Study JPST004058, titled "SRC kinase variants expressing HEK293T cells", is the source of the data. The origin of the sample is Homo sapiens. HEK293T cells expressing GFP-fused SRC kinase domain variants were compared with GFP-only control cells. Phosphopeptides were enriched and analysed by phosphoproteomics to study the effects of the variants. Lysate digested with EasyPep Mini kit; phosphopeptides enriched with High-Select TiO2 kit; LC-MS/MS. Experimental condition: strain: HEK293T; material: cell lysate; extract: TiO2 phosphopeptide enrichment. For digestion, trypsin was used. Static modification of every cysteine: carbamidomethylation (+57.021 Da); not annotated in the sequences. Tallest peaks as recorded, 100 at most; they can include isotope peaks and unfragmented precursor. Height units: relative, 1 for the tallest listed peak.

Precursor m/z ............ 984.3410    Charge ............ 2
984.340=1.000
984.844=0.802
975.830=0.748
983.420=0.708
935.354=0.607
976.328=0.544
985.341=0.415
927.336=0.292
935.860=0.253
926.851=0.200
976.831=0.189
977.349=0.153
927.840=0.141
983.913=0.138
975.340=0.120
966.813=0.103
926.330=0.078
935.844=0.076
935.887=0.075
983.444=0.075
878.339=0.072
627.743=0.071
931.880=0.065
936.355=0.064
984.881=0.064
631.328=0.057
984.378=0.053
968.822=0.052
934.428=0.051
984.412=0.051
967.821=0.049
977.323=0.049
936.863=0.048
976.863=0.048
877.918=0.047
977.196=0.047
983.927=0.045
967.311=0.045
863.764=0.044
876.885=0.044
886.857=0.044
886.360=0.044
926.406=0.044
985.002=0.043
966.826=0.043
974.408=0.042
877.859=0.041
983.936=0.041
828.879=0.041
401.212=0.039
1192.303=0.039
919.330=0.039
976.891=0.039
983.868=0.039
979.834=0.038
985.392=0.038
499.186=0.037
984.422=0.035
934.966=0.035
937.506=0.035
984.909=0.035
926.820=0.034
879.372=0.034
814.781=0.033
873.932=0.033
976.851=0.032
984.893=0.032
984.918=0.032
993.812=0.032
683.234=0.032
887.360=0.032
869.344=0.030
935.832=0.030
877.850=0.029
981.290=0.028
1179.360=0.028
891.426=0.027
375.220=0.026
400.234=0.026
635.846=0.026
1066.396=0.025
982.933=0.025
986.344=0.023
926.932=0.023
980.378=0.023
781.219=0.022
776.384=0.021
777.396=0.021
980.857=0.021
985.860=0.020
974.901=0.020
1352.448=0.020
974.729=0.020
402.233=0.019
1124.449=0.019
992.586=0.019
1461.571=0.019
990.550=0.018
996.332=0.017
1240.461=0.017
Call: QINYKEDS(+79.97)ES(+79.97)DGS(+79.97)QK (prob. 30%) / another sequence or form (prob. 70%)
Measured neutral mass: 1966.667 Da
Assigned peaks: 984.340 [precursor^2+], 975.830 [precursor-NH3^2+], 935.354 [precursor-H3PO4^2+], 976.328 [precursor-NH3^2+ isotope], 935.860 [precursor-H3PO4^2+ isotope], 976.831 [precursor-NH3^2+ 2nd isotope], 975.340 [precursor-H2O^2+], 936.355 [precursor-H3PO4^2+ 2nd isotope], 936.863 [precursor-H3PO4^2+ 3rd isotope], 863.764 [y13^2+], 401.212 [y4-H3PO4], 1192.303 [y9], 499.186 [y4], 814.781 [y13-H3PO4^2+], 683.234 [y6-H3PO4], 891.426 [b7], 781.219 [y6], 776.384 [b6]